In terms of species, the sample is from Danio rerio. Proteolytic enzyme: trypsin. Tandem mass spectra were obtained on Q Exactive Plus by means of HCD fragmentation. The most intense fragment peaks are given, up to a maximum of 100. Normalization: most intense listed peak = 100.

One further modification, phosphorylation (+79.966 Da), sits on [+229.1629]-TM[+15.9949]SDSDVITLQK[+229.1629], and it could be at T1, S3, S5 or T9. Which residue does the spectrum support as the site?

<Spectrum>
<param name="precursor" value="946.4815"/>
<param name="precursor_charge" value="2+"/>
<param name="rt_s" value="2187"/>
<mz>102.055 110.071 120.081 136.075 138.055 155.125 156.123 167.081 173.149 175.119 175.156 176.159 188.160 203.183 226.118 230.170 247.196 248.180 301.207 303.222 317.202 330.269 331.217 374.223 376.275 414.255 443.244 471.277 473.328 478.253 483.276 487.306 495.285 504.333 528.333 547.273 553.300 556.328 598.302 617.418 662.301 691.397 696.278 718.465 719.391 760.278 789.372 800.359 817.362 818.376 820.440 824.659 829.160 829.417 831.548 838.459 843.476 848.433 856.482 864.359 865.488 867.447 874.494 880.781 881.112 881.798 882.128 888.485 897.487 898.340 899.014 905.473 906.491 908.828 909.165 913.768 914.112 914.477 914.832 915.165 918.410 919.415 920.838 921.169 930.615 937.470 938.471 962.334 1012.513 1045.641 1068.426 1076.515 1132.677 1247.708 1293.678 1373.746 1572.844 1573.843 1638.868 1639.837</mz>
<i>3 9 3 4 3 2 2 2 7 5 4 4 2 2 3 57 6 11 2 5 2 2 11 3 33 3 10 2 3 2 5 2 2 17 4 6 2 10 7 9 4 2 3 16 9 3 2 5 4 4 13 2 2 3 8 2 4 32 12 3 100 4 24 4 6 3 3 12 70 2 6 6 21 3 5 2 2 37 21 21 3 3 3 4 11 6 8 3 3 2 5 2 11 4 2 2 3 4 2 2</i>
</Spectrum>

Modification at S3 explains b1 at 331.217 and b2 at 478.253; modification at T1 does not. The site that agrees with b4 at 760.278, y8 at 1132.677 and y9 at 1247.708 is S3 and not S5. Supporting ion data: y4 at 718.465, y6 at 930.615 and y8 at 1132.677. Fit: S3, not T9. [+229.1629]-TM[+15.9949]S[+79.9663]DSDVITLQK[+229.1629], with S3 as the site.

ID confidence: 99%
Interpreted peaks: 376.28 y1 | 504.33 y2 | 617.42 y3 | 718.47 y4 | 831.55 y5 | 930.62 y6 | 1045.64 y7 | 1132.68 y8 | 1247.71 y9 | 331.22 b1 | 478.25 b2 | 760.28 b4 | 962.33 b6 | 487.31 y2-17 | 414.26 b2-64 | 547.27 b3-98 | 662.30 b4-98 | 696.28 b4-64 | 864.36 b6-98 | 898.34 b6-64 | 1076.52 b8-98 | 303.22 a1 | 897.49 prec-98(2+) | 914.48 prec-64(2+) | 937.47 prec-18(2+) | 230.17 whole tag